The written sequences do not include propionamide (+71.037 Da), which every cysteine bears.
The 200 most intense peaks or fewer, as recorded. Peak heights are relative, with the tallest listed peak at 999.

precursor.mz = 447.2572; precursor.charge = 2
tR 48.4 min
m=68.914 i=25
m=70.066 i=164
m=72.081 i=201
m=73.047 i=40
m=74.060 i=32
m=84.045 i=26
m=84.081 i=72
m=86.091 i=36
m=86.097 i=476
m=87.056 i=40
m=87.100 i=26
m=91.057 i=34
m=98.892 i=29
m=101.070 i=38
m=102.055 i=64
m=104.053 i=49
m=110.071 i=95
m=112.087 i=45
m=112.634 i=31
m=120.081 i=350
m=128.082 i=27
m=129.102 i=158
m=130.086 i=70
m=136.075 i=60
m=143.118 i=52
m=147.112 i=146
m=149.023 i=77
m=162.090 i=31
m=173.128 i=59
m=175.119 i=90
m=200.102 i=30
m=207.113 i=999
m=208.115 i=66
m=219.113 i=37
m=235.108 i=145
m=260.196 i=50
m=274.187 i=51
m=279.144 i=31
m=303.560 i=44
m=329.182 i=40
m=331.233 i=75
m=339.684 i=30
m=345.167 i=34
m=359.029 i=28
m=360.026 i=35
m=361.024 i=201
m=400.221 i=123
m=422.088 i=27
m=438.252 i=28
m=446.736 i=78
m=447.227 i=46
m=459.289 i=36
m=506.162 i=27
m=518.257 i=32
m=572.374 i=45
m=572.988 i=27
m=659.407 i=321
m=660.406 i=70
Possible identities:
1. SFSLQALK | confident
Formula: C41H68N10O12
Monoisotopic mass: 892.5018 Da
Mass error: -2.2 ppm
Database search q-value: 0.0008
Protein's organism: Bos taurus
Measured neutral mass: 892.500 Da
Order taken from the database: S1-F2
Fragment assignments:
  84.045 Imm-Q-NH3
  84.081 Imm-K-NH3
  86.097 Imm-L/I
  87.100 Imm-L/I 13C
  101.070 Imm-Q
  120.081 Imm-F
  129.102 y1-H2O
  130.086 y1-NH3
  147.112 y1
  200.102 QA internal
  207.113 a2
  208.115 a2 13C
  235.108 b2
  260.196 y2
  329.182 SLQ internal
  331.233 y3
  400.221 SLQA internal
  438.252 precursor-H2O^2
  459.289 y4
  572.374 y5
  659.407 y6
  660.406 y6 13C

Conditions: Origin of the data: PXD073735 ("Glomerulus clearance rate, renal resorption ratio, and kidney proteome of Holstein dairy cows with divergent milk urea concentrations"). Source species: Bos taurus. Conditions of this sample: strain: German Holstein; material: kidney cortex and medulla; medium: total mixed ration, 15% crude protein. The enzyme used for digestion was trypsin. MS instrument: Q Exactive HF.